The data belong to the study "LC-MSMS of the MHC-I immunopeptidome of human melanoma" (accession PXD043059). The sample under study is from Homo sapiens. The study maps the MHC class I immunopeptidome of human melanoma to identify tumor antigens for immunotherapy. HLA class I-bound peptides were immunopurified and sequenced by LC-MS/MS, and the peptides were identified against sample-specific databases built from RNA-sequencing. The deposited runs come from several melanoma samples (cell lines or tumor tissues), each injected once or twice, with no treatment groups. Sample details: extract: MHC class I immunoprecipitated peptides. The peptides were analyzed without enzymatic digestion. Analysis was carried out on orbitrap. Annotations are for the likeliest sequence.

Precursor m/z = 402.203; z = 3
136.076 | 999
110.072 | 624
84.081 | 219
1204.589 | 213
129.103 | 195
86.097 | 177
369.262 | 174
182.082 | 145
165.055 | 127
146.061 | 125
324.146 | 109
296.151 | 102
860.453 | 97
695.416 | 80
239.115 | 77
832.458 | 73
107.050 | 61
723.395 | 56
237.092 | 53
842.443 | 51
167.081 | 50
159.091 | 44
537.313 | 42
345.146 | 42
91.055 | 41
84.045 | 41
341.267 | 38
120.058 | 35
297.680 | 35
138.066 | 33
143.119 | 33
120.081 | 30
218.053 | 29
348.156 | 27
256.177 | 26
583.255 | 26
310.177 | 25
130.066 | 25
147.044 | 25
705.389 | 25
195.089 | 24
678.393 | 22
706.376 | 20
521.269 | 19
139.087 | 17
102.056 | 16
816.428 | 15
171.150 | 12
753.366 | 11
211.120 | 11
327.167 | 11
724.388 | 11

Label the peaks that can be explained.
y1 +Y 182.082 | y2 +Y 345.146 | y4 +TH 583.255 | y6 +GI 753.366 | b2 +HW 324.146 | b6 723.395 | b7 +H 860.453 | b6-H2O 705.389 | b6-NH3 706.376 | b7-H2O 842.443 | a2 296.151 | a7 832.458 | precursor 1204.589 | TH-CO internal 211.120 | TH internal 239.115 | immonium K-NH3 84.081 | immonium L/I 86.097 | immonium H 110.072 | immonium Y 136.076 | immonium W 159.091

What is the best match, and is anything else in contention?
{"HWKGITHYY": "high, 99%"}

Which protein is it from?
FHF complex subunit HOOK-interacting protein 2B (FHIP2B, Q86V87), residues 29 to 37.

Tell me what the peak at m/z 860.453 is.
m/z: 860.453 | Ion: b7 | Description: the first 7 residues (HWKGITH), charge 1+

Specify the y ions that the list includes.
y1, y2, y4 and y6.